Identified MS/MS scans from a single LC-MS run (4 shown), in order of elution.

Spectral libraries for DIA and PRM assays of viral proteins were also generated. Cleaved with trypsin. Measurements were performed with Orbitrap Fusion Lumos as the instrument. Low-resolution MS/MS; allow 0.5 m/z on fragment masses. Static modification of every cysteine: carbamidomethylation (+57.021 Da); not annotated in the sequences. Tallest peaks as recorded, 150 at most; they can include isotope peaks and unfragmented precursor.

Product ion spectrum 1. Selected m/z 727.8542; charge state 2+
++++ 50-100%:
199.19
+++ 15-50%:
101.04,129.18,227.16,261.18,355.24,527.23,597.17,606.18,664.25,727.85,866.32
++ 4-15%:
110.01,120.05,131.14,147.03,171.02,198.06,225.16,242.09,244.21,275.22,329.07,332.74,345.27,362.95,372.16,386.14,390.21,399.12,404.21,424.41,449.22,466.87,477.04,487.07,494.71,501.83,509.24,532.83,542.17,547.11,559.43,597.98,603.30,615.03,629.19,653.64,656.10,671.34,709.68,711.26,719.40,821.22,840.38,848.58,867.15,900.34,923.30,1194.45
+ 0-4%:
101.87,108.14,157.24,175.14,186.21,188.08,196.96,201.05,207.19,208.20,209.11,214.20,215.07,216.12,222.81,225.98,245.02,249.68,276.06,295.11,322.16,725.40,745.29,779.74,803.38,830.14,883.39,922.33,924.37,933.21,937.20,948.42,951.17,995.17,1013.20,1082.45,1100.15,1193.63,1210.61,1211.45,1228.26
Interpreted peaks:
y(1)+ +K 147.03
y(2)+ +N 261.18
y(3)+ +E 390.21
y(4)+ +H 527.23
y(5)+ +H 664.25
y(7)+ +SD 866.32
y(11)++ 671.34
b(2)+ +LL 227.16
b(3)+ +Q 355.24
b(10)+ 1194.45
y(1)-H2O+ 129.18
y(2)-NH3+ 244.21
y(3)-H2O+ 372.16
y(4)-H2O+ 509.24
y(9)-H2O+ 1082.45
y(10)-NH3+ 1211.45
b(2)-H2O+ 209.11
a(2)+ 199.19
immonium H 110.01
immonium F 120.05
y(7)+ isotope 867.15
Top candidate: LLQSFSDHHENK (prob. 99%)
Elemental formula: C63H95N19O21
Intensity explained: 47%
Bonds covered: 9 of 11
Precursor neutral mass: 1453.694 Da

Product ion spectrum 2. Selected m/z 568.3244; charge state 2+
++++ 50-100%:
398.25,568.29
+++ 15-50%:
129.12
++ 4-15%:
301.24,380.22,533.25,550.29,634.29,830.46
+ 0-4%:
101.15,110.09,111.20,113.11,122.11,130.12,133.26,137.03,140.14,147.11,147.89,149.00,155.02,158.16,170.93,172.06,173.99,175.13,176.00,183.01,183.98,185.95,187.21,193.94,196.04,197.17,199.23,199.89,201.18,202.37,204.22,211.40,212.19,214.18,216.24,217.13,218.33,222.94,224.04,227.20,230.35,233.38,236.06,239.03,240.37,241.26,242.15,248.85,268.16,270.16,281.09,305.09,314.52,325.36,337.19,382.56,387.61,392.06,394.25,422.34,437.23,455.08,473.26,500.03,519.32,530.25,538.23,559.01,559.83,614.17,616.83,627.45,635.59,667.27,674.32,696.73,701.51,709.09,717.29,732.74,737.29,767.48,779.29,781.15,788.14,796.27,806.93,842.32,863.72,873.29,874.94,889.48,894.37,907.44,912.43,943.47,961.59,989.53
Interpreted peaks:
y(1)+ +K 147.11
y(3)+ +SA 305.09
y(5)+ +VE 533.25
y(6)+ +T 634.29
y(8)+ +LM(ox) 894.37
y(1)-H2O+ 129.12
Top candidate: KLLM(ox)TVESAK (prob. 90%)
Elemental formula: C49H90N12O16S
Intensity explained: 12%
Bonds covered: 5 of 9
Precursor neutral mass: 1134.634 Da

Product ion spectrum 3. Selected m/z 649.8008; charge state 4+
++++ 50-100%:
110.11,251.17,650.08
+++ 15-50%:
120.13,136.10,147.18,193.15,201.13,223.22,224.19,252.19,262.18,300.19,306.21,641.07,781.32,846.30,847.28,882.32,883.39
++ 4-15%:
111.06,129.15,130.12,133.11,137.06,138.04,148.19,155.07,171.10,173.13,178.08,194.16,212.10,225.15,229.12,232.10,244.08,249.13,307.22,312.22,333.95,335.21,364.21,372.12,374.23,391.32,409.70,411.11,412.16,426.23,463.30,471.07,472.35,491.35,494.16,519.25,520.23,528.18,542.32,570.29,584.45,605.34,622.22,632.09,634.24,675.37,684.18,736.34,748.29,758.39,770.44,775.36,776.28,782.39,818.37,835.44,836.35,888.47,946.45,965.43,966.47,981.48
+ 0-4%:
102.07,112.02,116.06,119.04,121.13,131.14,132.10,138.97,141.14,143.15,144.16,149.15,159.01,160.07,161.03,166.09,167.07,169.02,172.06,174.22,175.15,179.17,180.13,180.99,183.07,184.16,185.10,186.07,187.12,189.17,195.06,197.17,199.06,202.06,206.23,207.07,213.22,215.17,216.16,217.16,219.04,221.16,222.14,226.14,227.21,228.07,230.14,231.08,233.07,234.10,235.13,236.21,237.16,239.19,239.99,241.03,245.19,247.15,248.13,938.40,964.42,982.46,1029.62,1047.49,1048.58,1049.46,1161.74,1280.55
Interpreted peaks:
y(1)+ +K 147.18
y(2)+ +D 262.18
y(4)+ +KE 519.25
y(5)+ +D 634.24
y(6)+ +F 781.32
y(7)+ +T 882.32
y(8)+ +V 981.48
y(8)++ 491.35
y(10)++ +EV 605.34
y(11)+ +A 1280.55
y(11)++ 641.07
y(13)++ +CV 770.44
b(4)+ 528.18
b(6)+ +SC 775.36
b(7)+ +A 846.30
b(8)++ +P 472.35
y(2)-H2O+ 244.08
y(8)-NH3+ 964.42
a(2)+ 249.13
b(3)-NH3+ or y(3)-NH3+ 374.23
a(7)+ or y(14)-H2O++ 818.37
immonium H 110.11
immonium F 120.13
immonium Y 136.10
y(6)+ isotope 782.39
b(7)+ isotope 847.28
y(7)+ isotope 883.39
y(8)+ isotope 982.46
Top candidate: YINHSCAPNCVAEVVTFDKEDK (prob. 99%)
Elemental formula: C111H170N30O38S2
Intensity explained: 33%
Bonds covered: 14 of 21
Precursor neutral mass: 2595.174 Da

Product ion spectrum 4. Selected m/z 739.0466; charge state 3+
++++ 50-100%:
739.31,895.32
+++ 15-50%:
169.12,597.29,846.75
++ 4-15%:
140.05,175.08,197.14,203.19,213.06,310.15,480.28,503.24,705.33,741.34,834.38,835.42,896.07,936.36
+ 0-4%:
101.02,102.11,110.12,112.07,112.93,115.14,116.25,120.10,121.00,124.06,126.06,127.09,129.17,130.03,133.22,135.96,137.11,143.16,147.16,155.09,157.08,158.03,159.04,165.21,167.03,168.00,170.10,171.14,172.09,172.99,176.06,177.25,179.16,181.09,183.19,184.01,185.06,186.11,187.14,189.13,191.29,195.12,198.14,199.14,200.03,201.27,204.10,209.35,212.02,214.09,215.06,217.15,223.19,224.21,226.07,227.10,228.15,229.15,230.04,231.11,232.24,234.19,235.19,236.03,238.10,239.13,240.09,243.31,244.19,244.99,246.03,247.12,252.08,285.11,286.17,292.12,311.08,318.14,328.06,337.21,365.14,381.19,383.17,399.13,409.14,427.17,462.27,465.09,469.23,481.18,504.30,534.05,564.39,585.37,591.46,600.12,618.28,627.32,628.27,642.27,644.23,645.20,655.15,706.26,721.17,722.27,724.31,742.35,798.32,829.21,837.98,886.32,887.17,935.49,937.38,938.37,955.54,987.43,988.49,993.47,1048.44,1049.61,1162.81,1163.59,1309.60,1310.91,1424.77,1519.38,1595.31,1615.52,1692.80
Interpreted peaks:
y(1)+ +R 175.08
y(4)+ +TVK 503.24
y(4)++ 252.08
y(5)+ +D 618.28
y(6)+ +S 705.33
y(7)+ +E 834.38
y(15)++ 846.75
y(16)++ +P 895.32
y(16)+++ 597.29
b(2)+ +ET 231.11
b(3)+ +P 328.06
y(1)-NH3+ 158.03
y(2)-H2O+ 285.11
b(2)-H2O+ 213.06
b(4)-H2O+ 409.14
a(2)+ 203.19
a(4)+ 399.13
immonium F 120.10
y(4)+ isotope 504.30
y(6)+ isotope 706.26
Top candidate: ETPVPPGLDFNLTESDTVKR (prob. 99%)
Elemental formula: C97H155N25O34
Intensity explained: 38%
Bonds covered: 9 of 19
Precursor neutral mass: 2214.118 Da